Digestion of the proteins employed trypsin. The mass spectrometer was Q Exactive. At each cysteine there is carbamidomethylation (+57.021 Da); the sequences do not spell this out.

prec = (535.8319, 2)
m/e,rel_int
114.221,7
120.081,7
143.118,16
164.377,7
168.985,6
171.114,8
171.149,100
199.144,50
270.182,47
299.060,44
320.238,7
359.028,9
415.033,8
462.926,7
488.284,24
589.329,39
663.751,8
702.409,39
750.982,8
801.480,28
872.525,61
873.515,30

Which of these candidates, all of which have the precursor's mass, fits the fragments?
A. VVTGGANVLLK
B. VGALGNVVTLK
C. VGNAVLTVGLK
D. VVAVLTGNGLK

The answer is D, VVAVLTGNGLK. Counting the matched b and y ions gives 2 for A, 0 for B, 0 for C and 7 for D.

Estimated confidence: 0.99
Annotated peaks: a2+ at 171.149 | y9+ at 872.525 | b2+ at 199.144 | b3+ at 270.182 | y6+ at 589.329 | y7+ at 702.409 | y8+ at 801.480 | y5+ at 488.284 | internal VA-CO at 143.118 | internal VA at 171.114